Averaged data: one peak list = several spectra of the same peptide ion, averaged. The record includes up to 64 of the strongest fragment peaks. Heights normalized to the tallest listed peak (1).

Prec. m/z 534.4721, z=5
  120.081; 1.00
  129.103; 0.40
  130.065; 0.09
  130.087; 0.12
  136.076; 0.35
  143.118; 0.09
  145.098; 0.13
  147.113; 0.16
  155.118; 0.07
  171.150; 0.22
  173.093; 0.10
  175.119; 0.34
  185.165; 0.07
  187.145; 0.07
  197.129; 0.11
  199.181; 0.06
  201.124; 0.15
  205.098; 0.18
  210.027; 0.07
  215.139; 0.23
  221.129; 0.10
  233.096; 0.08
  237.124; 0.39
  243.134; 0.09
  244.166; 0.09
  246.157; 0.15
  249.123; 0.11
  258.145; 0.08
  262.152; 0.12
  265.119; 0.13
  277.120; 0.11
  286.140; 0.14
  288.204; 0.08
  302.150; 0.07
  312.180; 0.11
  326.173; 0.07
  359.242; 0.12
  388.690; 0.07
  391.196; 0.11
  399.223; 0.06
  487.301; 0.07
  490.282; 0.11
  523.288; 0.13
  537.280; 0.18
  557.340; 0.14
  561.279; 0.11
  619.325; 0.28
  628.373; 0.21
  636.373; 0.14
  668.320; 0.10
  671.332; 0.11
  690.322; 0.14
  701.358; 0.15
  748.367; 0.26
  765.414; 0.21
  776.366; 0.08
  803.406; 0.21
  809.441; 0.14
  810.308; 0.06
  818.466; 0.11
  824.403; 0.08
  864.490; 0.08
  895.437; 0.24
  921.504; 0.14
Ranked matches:
* KVLESAIAN(deam)AEHN(deam)DGADIDDLKVTK | 90%
Molecular formula: C113H186N30O44; Theoretical neutral mass: 2667.3239 Da; Matched intensity: 14%; Cleavages seen: 6 of 24; Source protein: Large ribosomal subunit protein uL22 (rplV, P61175); Order not fixed by the main ion series: K1-S5, I7-N13, D14-G15, A16-I18, D19-T24
Peak assignments:
ion	m/z
y_1	147.11
y_7	818.47
b_5	557.34
b_6	628.37
b_13^2	690.32
b_15^2	776.37
y_1-18	129.10
y_1-17	130.09

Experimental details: Sample species: Escherichia coli. The experiment used HCD for fragmentation.